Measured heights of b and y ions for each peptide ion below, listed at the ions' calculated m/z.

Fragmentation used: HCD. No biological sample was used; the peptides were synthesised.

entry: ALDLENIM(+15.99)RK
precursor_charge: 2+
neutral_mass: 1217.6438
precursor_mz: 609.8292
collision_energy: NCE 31
mzs: [300.155,1034.530,517.769,806.419,460.255,677.376,185.128,574.311,919.503,450.249,563.333,303.214,413.239,403.713,147.113,656.325,769.409,339.192]
intensities: [1000,736,647,591,519,504,473,266,263,168,145,103,95,85,64,53,21,18]
label: ["b3","y8","y8^2","y6","y7^2","y5","b2","y9^2","y7","y3","y4","y2","b4","y6^2","y1","b6","b7","y5^2"]

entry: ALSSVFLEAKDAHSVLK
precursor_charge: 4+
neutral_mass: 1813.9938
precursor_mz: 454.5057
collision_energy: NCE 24
mzs: [544.298,679.377,728.912,605.843,185.128,486.277,515.287,772.428,549.301,327.700,453.254,484.780,581.993,147.113,446.297,815.944,404.231,769.420,272.160,260.197,449.261,323.522,583.356,292.182,897.515,654.393,968.552,1097.595,385.214,519.275,458.261,359.265,556.970,605.329,778.409]
intensities: [1000,652,361,250,242,167,133,125,124,120,71,64,43,33,30,27,24,23,22,21,20,18,16,14,10,10,9,9,7,6,6,5,4,3,3]
label: ["y15^3","y12^2","y13^2","y11^2","b2","y13^3","y14^3","y14^2","y10^2","y6^2","y12^3","y9^2","y16^3","y1","y4","y15^2","y11^3","y7","b3","y2","y8^2","y9^3","y5","y5^2","y8","y6","y9","y10","y7^2","b15^3","b5","y3","b16^3","b6","b15^2"]

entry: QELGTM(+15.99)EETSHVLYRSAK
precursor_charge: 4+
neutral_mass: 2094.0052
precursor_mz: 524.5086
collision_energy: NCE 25
mzs: [575.614,613.309,710.365,581.322,522.924,645.844,556.607,783.883,530.799,258.108,529.262,487.283,862.917,650.307,737.430,473.912,430.898,387.884,676.297,147.113,805.340,371.193,624.346,418.753,836.499,834.406,369.219,305.182,428.214,656.323,325.191,354.201]
intensities: [1000,763,733,583,490,359,317,178,169,118,85,75,73,68,64,58,49,42,39,39,38,37,32,26,25,24,19,14,13,10,9,8]
label: ["y15^3","y16^3","y12^2","y10^2","y13^3","y11^2","y14^3","y13^2","y9^2","b2","b5","y8^2","y15^2","b17^3","y6","y12^3","y11^3","y10^3","b6","y1","b7","b3","y5","y7^2","y7","y14^2","y6^2","y3","b4","y17^3","y8^3","y9^3"]

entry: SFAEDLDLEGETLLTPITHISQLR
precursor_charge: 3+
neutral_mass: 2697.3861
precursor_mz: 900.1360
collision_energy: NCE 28
mzs: [1064.621,1018.555,904.499,839.978,235.108,1132.610,532.814,1165.669,306.145,854.484,583.338,1075.097,175.119,961.041,1197.132,1278.753,778.325,550.214,663.298,639.880]
intensities: [1000,917,875,748,722,517,496,494,472,381,367,352,247,246,245,241,199,188,176,141]
label: ["y9","y18^2","y16^2","y15^2","b2","y20^2","y9^2","y10","b3","y7","y10^2","y19^2","y1","y17^2","y21^2","y11","b7","b5","b6","y11^2"]

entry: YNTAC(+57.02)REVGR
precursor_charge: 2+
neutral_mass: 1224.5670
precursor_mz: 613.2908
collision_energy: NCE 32
mzs: [331.209,175.119,278.114,895.373,1051.463,474.738,232.140,994.441,460.251]
intensities: [1000,886,852,575,315,259,219,218,183]
label: ["y3","y1","b2","b7","b9","y8^2","y2","b8","y4"]

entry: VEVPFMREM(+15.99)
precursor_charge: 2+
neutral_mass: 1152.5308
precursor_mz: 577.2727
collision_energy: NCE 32
mzs: [229.118,826.359,413.683,925.427,729.306,166.053,463.217,328.187,582.237,365.157]
intensities: [1000,864,523,154,129,88,75,59,40,12]
label: ["b2","y6","y6^2","y7","y5","y1","y7^2","b3","y4","y5^2"]

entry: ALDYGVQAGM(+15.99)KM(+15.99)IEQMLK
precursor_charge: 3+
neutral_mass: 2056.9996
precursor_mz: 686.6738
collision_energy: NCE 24
mzs: [937.446,798.401,879.933,185.128,300.155,720.356,769.891,649.299,656.327,620.809,147.113,619.309,908.458,993.989,520.240,463.219,747.367,1240.610]
intensities: [1000,384,354,210,185,132,86,83,58,40,37,25,24,23,23,12,11,11]
label: ["y16^2","y14^2","y15^2","b2","b3","y12^2","y13^2","b12^2","y11^2","y10^2","y1","b6","y7","y17^2","b5","b4","b7","y10"]

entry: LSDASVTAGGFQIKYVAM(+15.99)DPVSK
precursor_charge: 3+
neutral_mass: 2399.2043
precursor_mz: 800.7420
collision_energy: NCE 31
mzs: [430.266,914.469,316.150,201.123,147.113,1007.519,863.945,763.365,964.003,828.427,234.145,1025.497,862.434,819.430,1100.551,1153.592,799.916,387.187,692.328,474.219,545.293]
intensities: [1000,899,521,516,403,402,355,339,281,274,273,240,236,183,179,169,159,151,147,145,104]
label: ["y4","y17^2","b3","b2","y1","y19^2","y16^2","y7","y18^2","y15^2","y2","y9","y8","b16^2","y21^2","y10","y14^2","b4","y6","b5","y5"]

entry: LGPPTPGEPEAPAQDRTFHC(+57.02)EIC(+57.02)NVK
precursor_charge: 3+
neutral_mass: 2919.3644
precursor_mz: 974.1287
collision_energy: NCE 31
mzs: [1228.060,1086.502,973.454,520.255,1327.110,1059.471,268.166,937.935,1179.534,360.224,1278.584,633.339,732.348,171.113,466.266,846.436,922.412,365.218]
intensities: [1000,773,224,221,203,175,136,132,131,72,72,69,67,61,60,57,52,50]
label: ["y21^2","y18^2","y16^2","y4","y23^2","y8","b3","y15^2","y20^2","y3","y22^2","y5","y11^2","b2","b5","b9","y7","b4"]

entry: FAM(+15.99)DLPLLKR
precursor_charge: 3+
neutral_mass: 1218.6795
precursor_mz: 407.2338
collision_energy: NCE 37
mzs: [626.435,175.119,416.298,529.382,313.721,739.519,854.546,303.214,481.175,219.113,366.148,370.263,594.259,427.777,501.294,265.195,208.653]
intensities: [1000,393,315,241,229,162,156,142,83,75,32,31,22,9,8,6,6]
label: ["y5","y1","y3","y4","y5^2","y6","y7","y2","b4","b2","b3","y6^2","b5","y7^2","y8^2","y4^2","y3^2"]

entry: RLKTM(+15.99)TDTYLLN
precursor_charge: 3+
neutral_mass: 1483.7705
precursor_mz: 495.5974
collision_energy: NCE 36
mzs: [133.061,862.445,431.726,563.782,482.250,1126.556,963.493,747.418,646.370,270.192,398.287,246.145,499.335]
intensities: [1000,375,372,260,231,203,135,125,114,102,82,69,69]
label: ["y1","b7","b7^2","b9^2","b8^2","b9","b8","b6","b5","b2","b3","y2","b4"]

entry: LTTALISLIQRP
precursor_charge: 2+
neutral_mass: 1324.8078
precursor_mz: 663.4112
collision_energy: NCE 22
mzs: [605.880,713.430,826.515,500.308,513.314,613.392,400.230,272.172,939.599,387.224,626.398,1111.683,215.139,700.424,813.508,116.071,1210.752,1010.636,926.592,556.345,1054.651,316.187,606.869,470.303,1212.731,505.821,413.761]
intensities: [1000,858,593,449,423,318,261,254,252,243,229,135,134,111,109,108,101,90,82,77,56,24,18,17,12,9,3]
label: ["b11^2","y6","y7","b5","y4","b6","y3","y2","y8","b4","y5","y10","b2","b7","b8","y1","b11","y9","b9","y10^2","b10","b3","y11^2","y8^2","y11","y9^2","y7^2"]

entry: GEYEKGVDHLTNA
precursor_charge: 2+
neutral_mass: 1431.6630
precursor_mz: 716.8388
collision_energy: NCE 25
mzs: [615.293,672.315,623.807,1128.532,508.228,564.770,826.405,305.146,1015.448,954.500,204.098,350.135,878.389,479.177,670.315,187.071,763.362,664.294,555.289,418.230,1229.580,1083.543,542.275,1246.606,607.272,477.754,769.384,688.328]
intensities: [1000,737,579,544,534,505,473,453,337,272,263,259,256,234,212,205,203,180,172,120,113,109,75,71,47,46,45,42]
label: ["b11^2","b12^2","y11^2","b10","b9^2","b10^2","y8","y3","b9","y9","y2","b3","b8","b4","y6","b2","b7","b6","y5","y4","b11","y10","y10^2","y11","b5","y9^2","y7","y12^2"]

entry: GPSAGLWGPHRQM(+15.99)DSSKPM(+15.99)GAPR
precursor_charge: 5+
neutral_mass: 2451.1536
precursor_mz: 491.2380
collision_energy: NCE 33
mzs: [595.282,635.972,657.309,576.275,155.081,322.663,644.318,473.742,400.230,498.238,543.924,242.114,714.011,547.266,483.256,272.172,531.256,175.119,892.420,386.710,772.413,815.383,430.226,313.151]
intensities: [1000,606,603,565,523,464,422,222,177,161,158,136,112,94,91,78,73,70,68,64,42,38,38,36]
label: ["y16^3","b18^3","y17^3","y15^3","b2","y6^2","y6","y9^2","y4","y13^3","y14^3","b3","y19^3","y5","b6","y2","y10^2","y1","y16^2","y7^2","y7","y14^2","y8^2","b4"]